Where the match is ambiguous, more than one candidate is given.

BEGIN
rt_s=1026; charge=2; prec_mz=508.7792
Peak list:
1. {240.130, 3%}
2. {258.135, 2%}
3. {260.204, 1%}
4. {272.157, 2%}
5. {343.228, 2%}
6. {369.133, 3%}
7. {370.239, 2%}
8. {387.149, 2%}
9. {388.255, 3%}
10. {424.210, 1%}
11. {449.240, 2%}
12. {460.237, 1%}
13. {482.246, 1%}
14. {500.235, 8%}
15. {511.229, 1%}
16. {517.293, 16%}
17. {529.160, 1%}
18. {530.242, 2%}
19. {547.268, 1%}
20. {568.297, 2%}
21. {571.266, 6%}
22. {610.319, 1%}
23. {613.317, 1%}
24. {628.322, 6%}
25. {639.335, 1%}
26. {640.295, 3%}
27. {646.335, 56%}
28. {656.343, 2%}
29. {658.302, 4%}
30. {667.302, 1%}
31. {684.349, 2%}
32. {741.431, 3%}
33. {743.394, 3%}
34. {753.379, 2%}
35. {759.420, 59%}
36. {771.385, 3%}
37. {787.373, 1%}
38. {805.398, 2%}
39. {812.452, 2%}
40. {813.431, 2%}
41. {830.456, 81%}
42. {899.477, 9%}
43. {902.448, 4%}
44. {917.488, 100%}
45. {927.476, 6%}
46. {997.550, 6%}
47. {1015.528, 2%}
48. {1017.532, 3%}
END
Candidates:
  VSALEEQLK | 0.99
Chemical formula: C44H77N11O16
Calculated mass: 1015.5550 Da
Precursor error: -10.9 ppm
Explained intensity: 82%
Source protein: Uncharacterized protein (PDIGIT_LOCUS7175, A0A9W4UFV2)
Observed mass: 1015.544 Da
Order taken from the database: Q7-K9
Peak labels: 240.13 [b3-H2O]; 272.16 [int SAL]; 387.15 [int EEQ]; 388.26 [y3]; 500.24 [int LEEQ]; 517.29 [y4]; 628.32 [y5-H2O]; 646.34 [y5]; 759.42 [y6]; 812.45 [y7-H2O]; 813.43 [y7-NH3]; 830.46 [y7]; 899.48 [y8-H2O]; 917.49 [y8]

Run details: Sample species: Periconia digitata. Experimental condition: strain: Y3 (CNCM I-4278); material: mycelium. The peptides result from digestion with trypsin. The instrument in this experiment was timsTOF Pro.